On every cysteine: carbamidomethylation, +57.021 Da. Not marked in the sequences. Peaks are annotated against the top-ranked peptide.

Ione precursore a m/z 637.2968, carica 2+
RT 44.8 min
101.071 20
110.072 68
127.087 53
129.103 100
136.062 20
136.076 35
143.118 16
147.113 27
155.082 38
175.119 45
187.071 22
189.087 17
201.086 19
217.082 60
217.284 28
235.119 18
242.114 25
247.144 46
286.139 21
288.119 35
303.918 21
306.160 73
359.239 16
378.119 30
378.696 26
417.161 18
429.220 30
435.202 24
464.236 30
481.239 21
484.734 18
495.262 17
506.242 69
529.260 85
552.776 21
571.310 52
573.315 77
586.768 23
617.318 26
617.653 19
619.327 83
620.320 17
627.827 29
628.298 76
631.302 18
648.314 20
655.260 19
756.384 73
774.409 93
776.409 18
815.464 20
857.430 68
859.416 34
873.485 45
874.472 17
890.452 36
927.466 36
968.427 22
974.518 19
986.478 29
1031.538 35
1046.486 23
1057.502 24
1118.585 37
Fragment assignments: 175.119 -> y_1; 306.160 -> y_2; 435.202 -> y_3; 506.242 -> y_4; 619.327 -> y_5; 756.384 -> y_6; 378.696 -> y_6^2; 857.430 -> y_7; 429.220 -> y_7^2; 986.478 -> y_8; 1057.502 -> y_9; 529.260 -> y_9^2; 586.768 -> y_10^2; 217.082 -> b_2; 288.119 -> b_3; 417.161 -> b_4; 655.260 -> b_6; 968.427 -> b_9; 484.734 -> y_8-18^2; 189.087 -> a_2; 628.298 -> precursor-18^2; 187.071 -> internal DA; 201.086 -> internal AE; 481.239 -> internal ETHL; 110.072 -> imm H
Suggested sequence: TDAETHLAEMR
Estimated confidence: 99%
PTMs: none; Formula: C51H84N16O20S; Monoisotopic mass: 1272.5769 Da; Explained intensity: 46%; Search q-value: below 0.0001; Protein's organism: Mus musculus; Stretches of unproven order: none
Further peaks fit a co-eluting peptide: GPSGTVSEAQLAR/2 at m/z 636.83, with 155.082 -> b_2; 242.114 -> b_3; 359.239 -> y_3; 774.409 -> y_7; 873.485 -> y_8; 1118.585 -> y_11

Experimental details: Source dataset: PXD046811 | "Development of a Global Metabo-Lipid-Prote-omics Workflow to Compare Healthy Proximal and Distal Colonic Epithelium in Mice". The sample originates from Mus musculus. Sample conditions: genotype: wild type; health: healthy. Enzyme: trypsin. Mass spectrometer Q Exactive HF-X, fragmentation HCD.